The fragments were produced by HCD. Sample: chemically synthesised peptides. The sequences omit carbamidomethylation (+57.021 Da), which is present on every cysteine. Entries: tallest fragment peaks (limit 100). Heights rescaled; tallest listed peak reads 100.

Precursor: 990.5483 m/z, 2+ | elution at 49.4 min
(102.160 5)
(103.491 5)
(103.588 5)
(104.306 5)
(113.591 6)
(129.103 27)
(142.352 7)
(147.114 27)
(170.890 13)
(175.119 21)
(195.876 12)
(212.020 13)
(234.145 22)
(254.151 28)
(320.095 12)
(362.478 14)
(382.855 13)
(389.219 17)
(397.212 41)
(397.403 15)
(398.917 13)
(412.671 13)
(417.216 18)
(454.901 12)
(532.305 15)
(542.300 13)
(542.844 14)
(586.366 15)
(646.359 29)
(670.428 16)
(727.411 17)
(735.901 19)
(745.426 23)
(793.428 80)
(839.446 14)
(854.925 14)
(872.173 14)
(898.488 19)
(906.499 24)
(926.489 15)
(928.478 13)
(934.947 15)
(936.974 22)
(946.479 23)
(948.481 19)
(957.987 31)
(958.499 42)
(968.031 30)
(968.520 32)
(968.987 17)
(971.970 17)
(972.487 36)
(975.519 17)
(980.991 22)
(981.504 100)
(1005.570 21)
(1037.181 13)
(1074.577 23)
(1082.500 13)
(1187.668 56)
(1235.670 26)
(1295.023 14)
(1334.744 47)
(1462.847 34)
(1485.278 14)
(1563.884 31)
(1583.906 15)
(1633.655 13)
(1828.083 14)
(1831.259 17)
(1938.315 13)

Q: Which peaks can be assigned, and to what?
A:
mz,ion
147.114,y1 +K
234.145,y2 +S
397.212,y3 +Y
793.428,y6 +PWI
906.499,y7 +L
1005.570,y8 +V
1235.670,y10 +TE
1334.744,y11 +V
1462.847,y12 +K
1563.884,y13 +T
254.151,b3 +PGV
417.216,b4 +Y
646.359,b6 +TK
745.426,b7 +V
975.519,b9 +TE
1074.577,b10 +V
1187.668,b11 +L
735.901,b13++ +PW
1583.906,b14 +I
129.103,y1-H2O
727.411,b7-H2O
958.499,b9-NH3
389.219,a4

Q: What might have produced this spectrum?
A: PGVYTKVTEVLPWIYSK
Reliability: high, 99%

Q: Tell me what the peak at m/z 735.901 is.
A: The signal at m/z 735.901 corresponds to b13++, namely the first 13 residues (PGVYTKVTEVLPW), charge 2+.

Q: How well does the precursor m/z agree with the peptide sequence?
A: We calculate m/z 990.5457, so the error is +2.6 ppm.